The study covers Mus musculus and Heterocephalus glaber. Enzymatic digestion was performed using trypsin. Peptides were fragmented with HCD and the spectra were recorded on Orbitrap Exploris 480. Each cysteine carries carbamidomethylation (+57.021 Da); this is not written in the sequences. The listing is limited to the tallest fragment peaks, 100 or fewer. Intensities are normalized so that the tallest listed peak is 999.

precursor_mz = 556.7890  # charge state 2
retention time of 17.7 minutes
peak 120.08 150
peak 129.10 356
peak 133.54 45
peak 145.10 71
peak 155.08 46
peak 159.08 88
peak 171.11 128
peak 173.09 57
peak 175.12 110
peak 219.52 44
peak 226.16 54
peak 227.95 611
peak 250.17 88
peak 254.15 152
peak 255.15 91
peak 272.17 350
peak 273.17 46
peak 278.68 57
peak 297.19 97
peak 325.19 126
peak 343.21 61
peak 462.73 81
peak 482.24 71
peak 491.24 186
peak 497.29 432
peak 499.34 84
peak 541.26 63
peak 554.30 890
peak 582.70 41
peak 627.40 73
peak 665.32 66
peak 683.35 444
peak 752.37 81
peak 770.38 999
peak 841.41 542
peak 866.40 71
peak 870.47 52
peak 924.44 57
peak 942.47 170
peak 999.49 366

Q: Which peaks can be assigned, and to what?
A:
m/z 175.12: y1
m/z 272.17: y2
m/z 343.21: y3
m/z 497.29: y5
m/z 554.30: y6
m/z 683.35: y7
m/z 942.47: y10
m/z 999.49: y11
m/z 171.11: b2
m/z 770.38: b9
m/z 841.41: b10
m/z 255.15: y2-NH3
m/z 462.73: y10-H2O²⁺
m/z 491.24: y11-H2O²⁺
m/z 254.15: b3-H2O
m/z 325.19: b4-H2O
m/z 541.26: b6-H2O
m/z 752.37: b9-H2O
m/z 145.10: int. TA-CO
m/z 155.08: int. GP
m/z 159.08: int. GT
m/z 173.09: int. TA

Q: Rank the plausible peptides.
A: LGTASEGPGAPR
Match probability: 99%

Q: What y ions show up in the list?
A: y1, y2, y3, y5, y6, y7, y10 and y11.

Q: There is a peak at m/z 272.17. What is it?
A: The peak at m/z 272.17 belongs to y2, i.e. the last 2 residues (PR), charge 1+.